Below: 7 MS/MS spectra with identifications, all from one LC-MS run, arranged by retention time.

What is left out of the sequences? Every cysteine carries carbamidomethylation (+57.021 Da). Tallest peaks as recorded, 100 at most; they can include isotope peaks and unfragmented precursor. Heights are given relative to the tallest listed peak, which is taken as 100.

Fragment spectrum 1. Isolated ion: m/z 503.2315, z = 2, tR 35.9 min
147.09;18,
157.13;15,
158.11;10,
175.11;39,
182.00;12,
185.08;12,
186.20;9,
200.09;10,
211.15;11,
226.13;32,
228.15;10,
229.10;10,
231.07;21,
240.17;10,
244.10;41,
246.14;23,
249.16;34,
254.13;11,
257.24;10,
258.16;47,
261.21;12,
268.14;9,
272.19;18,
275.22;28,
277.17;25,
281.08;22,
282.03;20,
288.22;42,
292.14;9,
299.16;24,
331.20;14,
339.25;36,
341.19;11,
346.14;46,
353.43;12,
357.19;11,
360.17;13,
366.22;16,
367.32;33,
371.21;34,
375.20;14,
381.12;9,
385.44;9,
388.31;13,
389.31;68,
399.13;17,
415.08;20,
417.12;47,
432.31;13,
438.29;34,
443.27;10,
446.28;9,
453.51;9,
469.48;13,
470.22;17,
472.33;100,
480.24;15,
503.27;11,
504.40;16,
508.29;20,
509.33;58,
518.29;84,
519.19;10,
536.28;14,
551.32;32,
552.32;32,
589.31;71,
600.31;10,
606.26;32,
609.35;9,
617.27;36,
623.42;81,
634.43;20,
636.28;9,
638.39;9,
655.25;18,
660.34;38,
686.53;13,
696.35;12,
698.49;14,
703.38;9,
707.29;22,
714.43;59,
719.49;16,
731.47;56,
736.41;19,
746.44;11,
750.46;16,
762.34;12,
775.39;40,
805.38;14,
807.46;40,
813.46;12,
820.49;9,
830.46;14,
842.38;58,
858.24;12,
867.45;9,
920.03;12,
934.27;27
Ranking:
* DDDAAETIR	99%
Modified residues: none; Precursor error: +7.3 ppm; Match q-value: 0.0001; Protein match: adenylate kinase (CGC20_9500, A0A3S5H5D7); Neutral mass: 1004.448 Da; Order not fixed by the main ion series: none
Fragment assignments: y1-H2O at 157.13, y1 at 175.11, b2 at 231.07, y2 at 288.22, b3 at 346.14, y7++ at 388.31, y3 at 389.31, b4-H2O at 399.13, b4 at 417.12, y4 at 518.29, y4 13C at 519.19, y5 at 589.31, b6 at 617.27, y6 at 660.34, y7 at 775.39

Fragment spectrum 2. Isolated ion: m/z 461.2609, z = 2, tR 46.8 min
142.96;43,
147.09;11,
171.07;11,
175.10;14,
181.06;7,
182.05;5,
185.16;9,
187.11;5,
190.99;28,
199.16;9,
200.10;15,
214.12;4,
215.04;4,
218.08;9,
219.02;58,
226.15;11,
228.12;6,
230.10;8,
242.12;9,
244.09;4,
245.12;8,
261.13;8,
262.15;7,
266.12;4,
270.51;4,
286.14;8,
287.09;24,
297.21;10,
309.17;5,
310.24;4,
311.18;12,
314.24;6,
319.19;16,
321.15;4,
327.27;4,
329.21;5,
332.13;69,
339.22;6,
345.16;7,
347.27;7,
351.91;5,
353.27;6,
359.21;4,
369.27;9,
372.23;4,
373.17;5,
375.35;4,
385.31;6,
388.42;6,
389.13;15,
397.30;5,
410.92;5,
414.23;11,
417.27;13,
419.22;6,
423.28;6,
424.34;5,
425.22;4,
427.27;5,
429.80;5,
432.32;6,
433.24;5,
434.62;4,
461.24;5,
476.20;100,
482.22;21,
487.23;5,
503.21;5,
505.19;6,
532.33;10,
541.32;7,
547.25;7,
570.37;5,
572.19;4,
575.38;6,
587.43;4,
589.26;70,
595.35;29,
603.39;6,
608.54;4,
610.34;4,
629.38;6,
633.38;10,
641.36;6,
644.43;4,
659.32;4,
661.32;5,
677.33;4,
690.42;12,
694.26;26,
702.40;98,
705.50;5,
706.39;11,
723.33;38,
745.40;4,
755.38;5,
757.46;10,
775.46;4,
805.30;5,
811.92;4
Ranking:
* TPQLYTAK	90%
Modified residues: none; Precursor error: +11.4 ppm; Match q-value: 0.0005; Neutral mass: 920.507 Da; Order not fixed by the main ion series: T1-P2
Fragment assignments: y1 at 147.09, a2 at 171.07, b2-H2O at 181.06, b2 at 199.16, y2-H2O at 200.10, y2 at 218.08, b3-H2O at 309.17, y3 at 319.19, b4-NH3 at 423.28, y4 at 482.22, y5 at 595.35, b5 at 603.39, y6-NH3 at 706.39, y6 at 723.33, b7-H2O at 757.46, b7 at 775.46

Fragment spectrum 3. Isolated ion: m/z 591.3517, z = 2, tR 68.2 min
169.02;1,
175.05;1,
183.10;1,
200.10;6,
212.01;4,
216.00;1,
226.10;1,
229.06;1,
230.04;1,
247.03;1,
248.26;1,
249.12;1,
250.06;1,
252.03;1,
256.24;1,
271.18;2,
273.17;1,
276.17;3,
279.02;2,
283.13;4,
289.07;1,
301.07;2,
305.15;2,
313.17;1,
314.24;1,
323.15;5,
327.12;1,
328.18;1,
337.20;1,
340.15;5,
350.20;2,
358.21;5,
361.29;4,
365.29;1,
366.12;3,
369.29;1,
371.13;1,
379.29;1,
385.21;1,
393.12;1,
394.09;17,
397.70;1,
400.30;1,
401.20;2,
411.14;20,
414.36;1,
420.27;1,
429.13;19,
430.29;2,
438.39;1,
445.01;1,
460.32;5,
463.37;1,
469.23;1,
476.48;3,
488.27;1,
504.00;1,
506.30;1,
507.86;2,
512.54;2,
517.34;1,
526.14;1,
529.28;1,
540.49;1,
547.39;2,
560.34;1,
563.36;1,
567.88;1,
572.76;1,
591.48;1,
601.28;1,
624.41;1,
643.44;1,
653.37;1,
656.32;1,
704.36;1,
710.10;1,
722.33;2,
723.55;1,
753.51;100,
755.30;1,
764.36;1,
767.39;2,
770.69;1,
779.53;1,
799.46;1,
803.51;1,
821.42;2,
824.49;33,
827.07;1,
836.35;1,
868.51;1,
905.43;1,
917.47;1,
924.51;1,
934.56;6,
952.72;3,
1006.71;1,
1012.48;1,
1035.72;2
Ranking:
* GTAQAPPVVLTK	99%
Modified residues: none; Precursor error: +6.2 ppm; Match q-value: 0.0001; Neutral mass: 1180.689 Da; Order not fixed by the main ion series: G1-A3, P6-V8, L10-K12
Fragment assignments: b3-H2O at 212.01, b4-H2O at 340.15, b4 at 358.21, y3 at 361.29, b5-H2O at 411.14, b5 at 429.13, b5 13C at 430.29, y4 at 460.32, y7 at 753.51, b9 at 821.42, y8 at 824.49, y9 at 952.72

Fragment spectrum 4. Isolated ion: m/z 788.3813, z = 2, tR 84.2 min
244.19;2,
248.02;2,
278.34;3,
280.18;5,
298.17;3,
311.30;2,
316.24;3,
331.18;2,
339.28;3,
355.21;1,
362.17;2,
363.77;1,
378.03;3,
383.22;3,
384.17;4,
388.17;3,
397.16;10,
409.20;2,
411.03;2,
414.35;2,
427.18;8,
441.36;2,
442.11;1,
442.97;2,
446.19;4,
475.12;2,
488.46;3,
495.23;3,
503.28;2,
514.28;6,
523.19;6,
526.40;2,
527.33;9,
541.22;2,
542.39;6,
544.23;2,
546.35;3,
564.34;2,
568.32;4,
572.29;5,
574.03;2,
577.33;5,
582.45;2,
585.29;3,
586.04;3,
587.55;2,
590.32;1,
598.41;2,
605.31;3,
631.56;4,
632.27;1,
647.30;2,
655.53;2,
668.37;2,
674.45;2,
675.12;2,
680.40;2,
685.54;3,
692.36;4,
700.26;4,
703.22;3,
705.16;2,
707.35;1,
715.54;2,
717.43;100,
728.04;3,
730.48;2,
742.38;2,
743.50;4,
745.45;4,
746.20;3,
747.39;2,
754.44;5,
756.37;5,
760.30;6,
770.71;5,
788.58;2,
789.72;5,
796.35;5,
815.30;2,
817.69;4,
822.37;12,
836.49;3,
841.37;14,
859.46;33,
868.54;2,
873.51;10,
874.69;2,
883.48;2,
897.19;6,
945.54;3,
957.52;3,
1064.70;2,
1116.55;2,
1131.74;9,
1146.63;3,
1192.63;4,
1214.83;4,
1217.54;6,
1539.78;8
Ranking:
* LDSEEEGVPCTAIR	90%
Modified residues: only the fixed ones; Precursor error: +14.8 ppm; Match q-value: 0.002; Protein match: Cell division protein kinase 2 (CGC20_15990, A0A3S7WWL1); Neutral mass: 1574.748 Da; Order not fixed by the main ion series: L1-S3, P9-T11, A12-R14
Fragment assignments: b3-H2O at 298.17, b3 at 316.24, b4-H2O at 427.18, a5 at 546.35, y6 at 717.43, b7-H2O at 742.38, b7 at 760.30, b8-H2O at 841.37, b8 at 859.46, y8 at 873.51, y8 13C at 874.69, y10 at 1131.74, b11 at 1217.54

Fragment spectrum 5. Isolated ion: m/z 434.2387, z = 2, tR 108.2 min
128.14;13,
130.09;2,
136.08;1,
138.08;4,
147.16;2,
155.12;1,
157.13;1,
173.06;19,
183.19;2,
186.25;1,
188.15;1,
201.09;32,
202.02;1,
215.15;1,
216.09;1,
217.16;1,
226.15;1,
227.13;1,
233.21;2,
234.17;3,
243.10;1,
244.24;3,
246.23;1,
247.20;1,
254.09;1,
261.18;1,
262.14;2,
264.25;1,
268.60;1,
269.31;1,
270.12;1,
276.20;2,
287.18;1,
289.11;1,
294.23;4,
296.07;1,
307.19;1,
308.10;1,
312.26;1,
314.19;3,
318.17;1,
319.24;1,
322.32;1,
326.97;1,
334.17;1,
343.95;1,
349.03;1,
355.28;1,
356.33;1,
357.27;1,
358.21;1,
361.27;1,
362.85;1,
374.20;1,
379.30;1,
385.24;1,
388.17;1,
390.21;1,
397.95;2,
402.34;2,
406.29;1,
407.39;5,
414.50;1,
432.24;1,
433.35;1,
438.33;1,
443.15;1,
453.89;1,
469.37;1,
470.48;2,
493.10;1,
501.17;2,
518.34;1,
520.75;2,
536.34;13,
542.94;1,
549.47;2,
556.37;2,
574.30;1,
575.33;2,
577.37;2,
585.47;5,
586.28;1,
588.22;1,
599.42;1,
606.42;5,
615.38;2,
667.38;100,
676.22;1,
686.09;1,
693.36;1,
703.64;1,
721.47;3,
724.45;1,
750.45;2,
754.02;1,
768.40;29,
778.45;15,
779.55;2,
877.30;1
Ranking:
* VTMELFK	99%
Modified residues: none; Precursor error: +6.5 ppm; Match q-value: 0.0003; Neutral mass: 866.463 Da; Order not fixed by the main ion series: none
Fragment assignments: y1 at 147.16, a2 at 173.06, b2-H2O at 183.19, b2 at 201.09, y2 at 294.23, b3-H2O at 314.19, y3 at 407.39, y4 at 536.34, b5-H2O at 556.37, y5 at 667.38, b6 at 721.47, y6 at 768.40

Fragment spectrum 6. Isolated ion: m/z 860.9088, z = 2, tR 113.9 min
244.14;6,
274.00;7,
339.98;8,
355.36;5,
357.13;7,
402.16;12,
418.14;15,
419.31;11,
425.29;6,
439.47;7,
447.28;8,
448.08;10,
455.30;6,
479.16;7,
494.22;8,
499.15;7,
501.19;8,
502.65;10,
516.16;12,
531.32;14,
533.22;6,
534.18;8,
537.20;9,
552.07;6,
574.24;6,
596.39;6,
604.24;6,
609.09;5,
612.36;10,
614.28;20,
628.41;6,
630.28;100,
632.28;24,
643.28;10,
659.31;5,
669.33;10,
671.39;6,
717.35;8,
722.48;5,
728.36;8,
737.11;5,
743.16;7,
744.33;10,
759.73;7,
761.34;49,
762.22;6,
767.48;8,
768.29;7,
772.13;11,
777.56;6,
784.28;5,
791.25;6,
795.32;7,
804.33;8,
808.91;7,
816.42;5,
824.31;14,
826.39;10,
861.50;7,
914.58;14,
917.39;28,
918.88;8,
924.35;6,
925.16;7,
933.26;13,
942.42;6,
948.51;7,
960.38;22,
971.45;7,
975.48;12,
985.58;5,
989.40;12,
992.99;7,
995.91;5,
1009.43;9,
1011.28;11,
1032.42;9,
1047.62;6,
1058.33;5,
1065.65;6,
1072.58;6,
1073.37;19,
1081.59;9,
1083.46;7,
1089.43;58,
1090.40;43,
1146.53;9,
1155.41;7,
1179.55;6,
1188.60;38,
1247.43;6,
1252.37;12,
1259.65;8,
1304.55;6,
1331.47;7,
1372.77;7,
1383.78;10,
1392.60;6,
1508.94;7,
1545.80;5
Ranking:
* CLTSAVGDGVMPDSVGR	99%
Modified residues: only the fixed ones; Precursor error: +6.4 ppm; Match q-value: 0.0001; Protein match: Alanine--tRNA ligase (CGC20_16100, A0A3Q8ICG8); Neutral mass: 1719.803 Da; Order not fixed by the main ion series: C1-L2, T3-S4, G9-V10, P12-D13, S14-R17
Fragment assignments: b2 at 274.00, b3-H2O at 357.13, y4 at 418.14, y5-NH3 or b5-NH3 at 516.16, a6 at 604.24, y6-H2O at 612.36, b6-H2O at 614.28, y6 at 630.28, b6 at 632.28, b7-H2O at 671.39, y7-NH3 at 744.33, y7 at 761.34, y7 13C at 762.22, b8 at 804.33, y9 at 917.39, b10-H2O at 942.42, b10 at 960.38, y10 at 1032.42, b11-H2O at 1073.37, y11 at 1089.43, y11 13C at 1090.40, y12 at 1188.60, y13 at 1259.65

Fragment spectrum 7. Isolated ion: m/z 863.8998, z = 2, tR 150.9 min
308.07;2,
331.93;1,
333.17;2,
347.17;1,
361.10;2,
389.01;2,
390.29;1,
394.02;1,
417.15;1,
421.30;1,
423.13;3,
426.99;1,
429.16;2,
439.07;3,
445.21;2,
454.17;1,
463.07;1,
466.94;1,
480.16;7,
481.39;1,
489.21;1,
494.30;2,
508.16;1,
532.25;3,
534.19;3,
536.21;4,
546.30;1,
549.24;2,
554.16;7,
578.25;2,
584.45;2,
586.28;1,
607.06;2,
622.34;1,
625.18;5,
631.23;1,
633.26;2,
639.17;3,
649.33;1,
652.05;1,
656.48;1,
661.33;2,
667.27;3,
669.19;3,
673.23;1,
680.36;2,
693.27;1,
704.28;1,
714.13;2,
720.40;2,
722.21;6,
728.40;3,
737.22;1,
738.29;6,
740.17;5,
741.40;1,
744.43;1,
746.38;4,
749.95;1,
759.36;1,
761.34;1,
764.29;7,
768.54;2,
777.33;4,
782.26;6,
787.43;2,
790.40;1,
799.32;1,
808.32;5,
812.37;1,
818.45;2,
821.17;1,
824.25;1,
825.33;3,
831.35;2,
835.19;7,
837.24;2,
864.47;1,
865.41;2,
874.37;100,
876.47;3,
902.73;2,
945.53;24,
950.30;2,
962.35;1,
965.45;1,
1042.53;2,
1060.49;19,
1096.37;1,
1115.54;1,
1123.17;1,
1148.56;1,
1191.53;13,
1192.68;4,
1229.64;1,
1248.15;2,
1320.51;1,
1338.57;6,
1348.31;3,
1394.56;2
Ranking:
* IDCFMDAPPTVFGEK	99%
Modified residues: only the fixed ones; Precursor error: +6.3 ppm; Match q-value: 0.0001; Protein match: Nucleolar protein 56 (CGC20_36000, A0A3S5H6F4); Neutral mass: 1725.785 Da; Order not fixed by the main ion series: I1-C3, P9-V11, G13-K15
Fragment assignments: y3 at 333.17, a3 at 361.10, b3 at 389.01, y4 at 480.16, b4 at 536.21, a5 at 639.17, b5 at 667.27, b6-H2O at 764.29, y7 at 777.33, b6 at 782.26, a7 at 825.33, b7-H2O at 835.19, y8 at 874.37, y9 at 945.53, y10-H2O at 1042.53, y10 at 1060.49, y11 at 1191.53, y11 13C at 1192.68, y12 at 1338.57

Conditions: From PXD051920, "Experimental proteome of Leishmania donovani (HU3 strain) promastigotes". Material from Leishmania donovani was analysed. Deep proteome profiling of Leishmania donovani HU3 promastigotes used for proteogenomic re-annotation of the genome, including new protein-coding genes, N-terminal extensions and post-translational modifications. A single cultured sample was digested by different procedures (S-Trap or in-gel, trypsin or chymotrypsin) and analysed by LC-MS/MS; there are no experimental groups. The protease used was trypsin. The instrument was LTQ Orbitrap Velos. MS2 resolution: low (0.5 m/z tolerance).